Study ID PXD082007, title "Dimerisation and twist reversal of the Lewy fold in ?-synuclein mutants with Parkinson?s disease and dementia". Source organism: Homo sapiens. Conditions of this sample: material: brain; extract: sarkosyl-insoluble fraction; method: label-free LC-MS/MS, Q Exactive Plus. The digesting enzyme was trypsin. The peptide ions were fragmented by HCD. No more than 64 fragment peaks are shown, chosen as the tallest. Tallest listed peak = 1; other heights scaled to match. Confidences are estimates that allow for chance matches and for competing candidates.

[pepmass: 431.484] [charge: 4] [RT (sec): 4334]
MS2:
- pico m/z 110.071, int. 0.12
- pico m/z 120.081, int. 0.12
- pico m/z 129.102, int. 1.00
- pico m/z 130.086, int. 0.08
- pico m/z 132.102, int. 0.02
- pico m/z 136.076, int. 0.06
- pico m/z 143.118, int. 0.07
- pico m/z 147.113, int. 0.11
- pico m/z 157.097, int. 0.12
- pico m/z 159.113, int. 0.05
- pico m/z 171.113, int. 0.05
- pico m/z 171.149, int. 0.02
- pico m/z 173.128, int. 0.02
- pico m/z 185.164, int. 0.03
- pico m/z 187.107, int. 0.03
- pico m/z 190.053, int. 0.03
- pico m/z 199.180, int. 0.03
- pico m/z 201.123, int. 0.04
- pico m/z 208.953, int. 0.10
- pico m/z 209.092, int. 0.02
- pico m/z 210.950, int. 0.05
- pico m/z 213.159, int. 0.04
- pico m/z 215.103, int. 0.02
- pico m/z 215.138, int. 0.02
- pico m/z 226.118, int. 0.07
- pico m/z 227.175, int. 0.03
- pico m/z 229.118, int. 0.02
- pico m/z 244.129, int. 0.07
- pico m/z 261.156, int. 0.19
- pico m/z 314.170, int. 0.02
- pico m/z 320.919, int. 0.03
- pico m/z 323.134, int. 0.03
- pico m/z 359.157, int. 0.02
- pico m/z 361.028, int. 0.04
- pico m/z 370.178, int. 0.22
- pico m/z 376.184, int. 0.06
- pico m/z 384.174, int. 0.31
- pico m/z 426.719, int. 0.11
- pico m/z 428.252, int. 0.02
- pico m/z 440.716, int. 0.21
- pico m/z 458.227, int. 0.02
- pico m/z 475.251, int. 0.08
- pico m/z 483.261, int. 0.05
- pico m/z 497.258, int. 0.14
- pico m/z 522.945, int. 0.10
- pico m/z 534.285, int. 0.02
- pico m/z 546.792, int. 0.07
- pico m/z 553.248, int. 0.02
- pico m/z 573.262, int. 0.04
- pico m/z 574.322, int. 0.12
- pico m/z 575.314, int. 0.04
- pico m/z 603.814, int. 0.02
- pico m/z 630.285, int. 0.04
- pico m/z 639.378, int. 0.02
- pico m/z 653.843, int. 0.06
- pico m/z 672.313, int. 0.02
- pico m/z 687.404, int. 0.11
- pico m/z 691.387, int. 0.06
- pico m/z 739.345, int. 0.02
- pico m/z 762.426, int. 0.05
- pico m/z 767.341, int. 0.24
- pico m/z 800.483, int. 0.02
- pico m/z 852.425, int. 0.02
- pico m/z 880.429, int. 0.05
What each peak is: imm H = 110.071, a2 = 129.102, y1-NH3 = 130.086, y1 = 147.113, b2 = 157.097, internal VS-CO = 159.113, internal IV-CO = 185.164, internal VS = 187.107, internal II-CO = 199.180, internal IV = 213.159, internal VD = 215.103, b3-H2O = 226.118, internal II = 227.175, b3 = 244.129, y2 = 261.156, internal VVD = 314.170, y3-NH3 = 359.157, y3 = 376.184, b5 = 458.227, y4 = 475.251, y14 3+ = 522.945, y10-NH3 2+ = 546.792, y5 = 574.322, y6 = 687.404, y7 = 800.483
Candidate: GVSVDRN(+0.98)GHIIVVDNK, probability 85%; alternatively GVSVDR(+0.98)NGHIIVVDNK, probability 10%
Localization is not certain.
Mods: deamidation on N7 | Molecular formula: C73H123N23O25 | Calculated mass: 1721.9060 Da | Explained intensity: 51% | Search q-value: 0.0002 | Protein match: Tripartite motif-containing protein 2 (TRIM2, Q9C040) | Organism: Homo sapiens